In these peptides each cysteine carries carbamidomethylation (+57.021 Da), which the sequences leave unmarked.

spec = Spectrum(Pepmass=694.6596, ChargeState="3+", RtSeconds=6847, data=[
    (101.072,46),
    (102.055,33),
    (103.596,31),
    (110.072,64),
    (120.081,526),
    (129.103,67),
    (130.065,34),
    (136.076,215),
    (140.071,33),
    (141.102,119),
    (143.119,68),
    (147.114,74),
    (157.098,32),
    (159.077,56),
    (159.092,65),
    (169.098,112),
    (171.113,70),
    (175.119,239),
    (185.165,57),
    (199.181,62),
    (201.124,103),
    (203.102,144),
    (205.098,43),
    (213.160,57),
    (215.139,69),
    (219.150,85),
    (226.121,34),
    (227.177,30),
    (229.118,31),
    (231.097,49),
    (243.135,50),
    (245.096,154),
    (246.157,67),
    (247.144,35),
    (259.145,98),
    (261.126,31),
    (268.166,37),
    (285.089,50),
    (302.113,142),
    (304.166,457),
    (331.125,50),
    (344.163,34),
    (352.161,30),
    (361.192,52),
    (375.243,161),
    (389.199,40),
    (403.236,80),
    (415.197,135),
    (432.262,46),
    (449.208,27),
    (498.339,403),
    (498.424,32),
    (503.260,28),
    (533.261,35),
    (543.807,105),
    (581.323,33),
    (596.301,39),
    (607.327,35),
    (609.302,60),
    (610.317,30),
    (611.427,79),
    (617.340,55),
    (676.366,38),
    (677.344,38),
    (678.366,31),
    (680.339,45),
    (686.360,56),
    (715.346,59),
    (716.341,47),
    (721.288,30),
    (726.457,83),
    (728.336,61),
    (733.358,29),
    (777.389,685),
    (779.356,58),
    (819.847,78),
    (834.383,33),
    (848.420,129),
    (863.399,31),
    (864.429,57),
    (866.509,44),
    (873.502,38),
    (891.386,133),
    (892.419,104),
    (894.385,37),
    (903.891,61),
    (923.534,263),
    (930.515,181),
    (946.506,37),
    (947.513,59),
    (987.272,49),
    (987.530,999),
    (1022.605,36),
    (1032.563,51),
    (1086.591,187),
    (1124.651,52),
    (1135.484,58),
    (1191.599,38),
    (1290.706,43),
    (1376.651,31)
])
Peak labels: immonium E (102.06), immonium Y (136.08), immonium W (159.09), y1 (175.12), y2 (246.16), VAP internal (268.17), b2 (302.11), PM[Oxidation]V internal (344.16), y7^2 (389.20), b3 (415.20), y11^2 (596.30), y5 (609.30), y6 (680.34), PTDYPM[Oxidation] internal (721.29), b6 (728.34), y7 (777.39), y15^2 (834.38), y8 (848.42), a7 (863.40), b7 (891.39), y9 (947.51), b9 (1135.48), y11 (1191.60)
Plausible peptides:
1) WDLPTDYPM[Oxidation]VAPAYAEAR - 0.99
Formula: C95H136N22O29S; Calculated monoisotopic mass: 2080.9564 Da; Precursor error: +0.3 ppm; Bonds covered: 11 of 17; Order not fixed by the main ion series: W1-D2, P4-D6, P8-M9, Y14-E16

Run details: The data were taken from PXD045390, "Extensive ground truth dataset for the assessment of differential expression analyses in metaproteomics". The digesting enzyme was trypsin. Acquired on Orbitrap Exploris 480 with HCD.